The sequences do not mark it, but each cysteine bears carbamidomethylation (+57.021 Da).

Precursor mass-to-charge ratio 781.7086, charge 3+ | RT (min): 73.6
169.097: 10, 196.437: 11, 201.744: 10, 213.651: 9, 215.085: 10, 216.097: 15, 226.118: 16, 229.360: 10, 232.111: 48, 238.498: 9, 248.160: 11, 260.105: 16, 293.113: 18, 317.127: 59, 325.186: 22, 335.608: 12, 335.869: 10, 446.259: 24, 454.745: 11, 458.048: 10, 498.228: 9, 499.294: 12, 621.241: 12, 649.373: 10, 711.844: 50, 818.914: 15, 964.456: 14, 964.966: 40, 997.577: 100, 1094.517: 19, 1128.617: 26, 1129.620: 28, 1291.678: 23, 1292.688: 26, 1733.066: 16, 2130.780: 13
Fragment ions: 248.160: y2 +TK | 446.259: y4 +PT | 997.577: y9 | 499.294: y9++ | 1128.617: y10 +M | 1291.678: y11 +Y | 964.456: y16++ | 317.127: b3 +GVC | 649.373: int PNARIP | 1129.620: y10 13C | 1292.688: y11 13C
Proposed sequence: GVCVYENTEYMPNARIPTTK
Certainty: 0.90
Mods: only the fixed ones; Explained intensity: 44%; Cleavages seen: 7 of 19; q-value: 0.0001; Protein match: Uncharacterized protein (A0A671UBK6); Protein positions: 577-596; Precursor neutral mass: 2342.104 Da

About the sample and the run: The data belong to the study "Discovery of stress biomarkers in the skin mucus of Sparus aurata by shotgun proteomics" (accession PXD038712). Sample organism: Sparus aurata. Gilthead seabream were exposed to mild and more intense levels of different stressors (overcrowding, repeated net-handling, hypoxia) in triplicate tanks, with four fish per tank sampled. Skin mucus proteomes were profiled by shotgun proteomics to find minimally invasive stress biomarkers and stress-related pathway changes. Recorded for this sample: material: skin mucus; treatment: hypoxia. Protease used: trypsin. Data acquired on Q Exactive.